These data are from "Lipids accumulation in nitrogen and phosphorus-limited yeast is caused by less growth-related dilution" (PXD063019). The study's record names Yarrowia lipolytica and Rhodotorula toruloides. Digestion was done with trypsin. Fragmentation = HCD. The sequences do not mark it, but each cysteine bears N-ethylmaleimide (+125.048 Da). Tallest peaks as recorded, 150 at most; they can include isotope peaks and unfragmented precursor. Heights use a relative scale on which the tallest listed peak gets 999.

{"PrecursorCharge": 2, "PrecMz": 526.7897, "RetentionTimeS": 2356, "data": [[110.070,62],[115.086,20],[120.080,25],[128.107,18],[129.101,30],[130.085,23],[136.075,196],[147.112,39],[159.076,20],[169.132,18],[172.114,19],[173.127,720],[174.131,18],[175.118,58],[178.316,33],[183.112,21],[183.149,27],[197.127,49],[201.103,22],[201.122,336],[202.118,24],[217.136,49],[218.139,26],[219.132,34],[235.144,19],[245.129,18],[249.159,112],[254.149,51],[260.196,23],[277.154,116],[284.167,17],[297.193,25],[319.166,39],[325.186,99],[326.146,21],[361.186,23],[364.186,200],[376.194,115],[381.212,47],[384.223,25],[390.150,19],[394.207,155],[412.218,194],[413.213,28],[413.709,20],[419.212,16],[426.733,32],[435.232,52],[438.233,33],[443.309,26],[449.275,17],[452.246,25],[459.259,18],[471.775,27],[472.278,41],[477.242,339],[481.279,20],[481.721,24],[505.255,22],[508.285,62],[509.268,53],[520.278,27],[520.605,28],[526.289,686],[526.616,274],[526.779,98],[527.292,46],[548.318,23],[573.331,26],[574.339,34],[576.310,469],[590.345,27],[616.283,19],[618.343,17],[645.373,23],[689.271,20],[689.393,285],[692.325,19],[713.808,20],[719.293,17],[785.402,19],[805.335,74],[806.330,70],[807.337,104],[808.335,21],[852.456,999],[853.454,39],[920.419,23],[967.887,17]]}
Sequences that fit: {"TVYLVTGGSR": "confident, 99%"}
Precursor error: -1.3 ppm | Matched intensity: 54% | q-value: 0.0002 | Neutral mass: 1051.565 Da
Peak identities: Imm-Y (136.075) | int(TG) (159.076) | a2 (173.127) | a2 M+1 (174.131) | y1 (175.118) | b2-H2O (183.112) | b2 (201.122) | int(YL-CO) (249.159) | int(YL) (277.154) | b3 (364.186) | y4 (376.194) | y8^2 (426.733) | b4-H2O (459.259) | y5 (477.242) | y6 (576.310) | y7 (689.393) | y8 (852.456) | y8 M+1 (853.454)